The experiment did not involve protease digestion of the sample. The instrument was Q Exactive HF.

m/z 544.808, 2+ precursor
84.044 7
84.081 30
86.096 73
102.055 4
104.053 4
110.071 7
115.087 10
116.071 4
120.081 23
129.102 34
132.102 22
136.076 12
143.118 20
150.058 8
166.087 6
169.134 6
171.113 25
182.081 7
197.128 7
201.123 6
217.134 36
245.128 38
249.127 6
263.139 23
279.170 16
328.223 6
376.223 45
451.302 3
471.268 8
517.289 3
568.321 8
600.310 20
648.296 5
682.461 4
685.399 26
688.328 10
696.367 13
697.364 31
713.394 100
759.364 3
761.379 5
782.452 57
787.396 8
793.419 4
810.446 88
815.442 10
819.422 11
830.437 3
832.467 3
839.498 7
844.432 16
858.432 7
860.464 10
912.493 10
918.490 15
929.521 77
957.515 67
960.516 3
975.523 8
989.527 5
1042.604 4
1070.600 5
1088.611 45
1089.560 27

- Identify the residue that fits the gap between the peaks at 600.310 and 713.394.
  The match is leucine or isoleucine (L/I): gap 113.084, residue mass 113.084.

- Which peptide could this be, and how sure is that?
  {"KARDELPFL": "confident"}

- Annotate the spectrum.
  132.10 -> y1 | 279.17 -> y2 | 376.22 -> y3 | 960.52 -> y8 | 471.27 -> b4 | 600.31 -> b5 | 713.39 -> b6 | 810.45 -> b7 | 957.52 -> b8 | 696.37 -> b6-NH3 | 793.42 -> b7-NH3 | 685.40 -> a6 | 782.45 -> a7 | 929.52 -> a8 | 1088.61 -> precursor | 84.04 -> imm E-H2O | 84.08 -> imm K-NH3 | 86.10 -> imm L/I | 102.06 -> imm E | 120.08 -> imm F